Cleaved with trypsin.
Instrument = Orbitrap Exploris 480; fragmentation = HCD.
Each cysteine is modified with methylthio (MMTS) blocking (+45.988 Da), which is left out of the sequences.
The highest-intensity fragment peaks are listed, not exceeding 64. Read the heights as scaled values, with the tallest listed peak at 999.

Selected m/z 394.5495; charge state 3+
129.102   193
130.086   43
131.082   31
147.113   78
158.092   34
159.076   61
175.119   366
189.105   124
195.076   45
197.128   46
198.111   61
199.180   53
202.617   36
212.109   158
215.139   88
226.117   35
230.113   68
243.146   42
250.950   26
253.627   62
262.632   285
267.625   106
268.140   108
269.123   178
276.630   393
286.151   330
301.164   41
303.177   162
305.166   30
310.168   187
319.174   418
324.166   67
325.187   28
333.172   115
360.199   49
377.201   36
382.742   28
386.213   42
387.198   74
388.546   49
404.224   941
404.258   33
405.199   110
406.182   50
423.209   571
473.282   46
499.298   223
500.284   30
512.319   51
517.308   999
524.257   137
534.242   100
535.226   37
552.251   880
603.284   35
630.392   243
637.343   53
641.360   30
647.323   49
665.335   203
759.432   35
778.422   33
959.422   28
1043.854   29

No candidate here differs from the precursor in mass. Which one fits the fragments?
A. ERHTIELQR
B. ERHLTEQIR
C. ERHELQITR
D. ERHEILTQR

D
Count of matched b and y ions: 10 for A, 7 for B, 11 for C and 15 for D.

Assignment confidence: almost certain, 99%
Fragment assignments: 158.092 (y1-NH3+) | 175.119 (y1+) | 197.128 (internal LT-H2O) | 202.617 (y3++) | 212.109 (b3++) | 215.139 (internal LT) | 230.113 (internal TQ) | 267.625 (b4-H2O++) | 268.140 (b2-H2O+) | 269.123 (b2-NH3+) | 276.630 (b4++) | 286.151 (b2+) | 303.177 (y2+) | 324.166 (b5-H2O++) | 333.172 (b5++) | 386.213 (y3-H2O+) | 387.198 (y3-NH3+) | 388.546 (precursor-H2O+++) | 404.224 (y3+) | 405.199 (b3-H2O+) | 406.182 (b3-NH3+) | 423.209 (b3+) | 499.298 (y4-H2O+) | 500.284 (y4-NH3+) | 517.308 (y4+) | 524.257 (a4+) | 534.242 (b4-H2O+) | 535.226 (b4-NH3+) | 552.251 (b4+) | 630.392 (y5+) | 637.343 (a5+) | 647.323 (b5-H2O+) | 665.335 (b5+) | 759.432 (y6+) | 778.422 (b6+)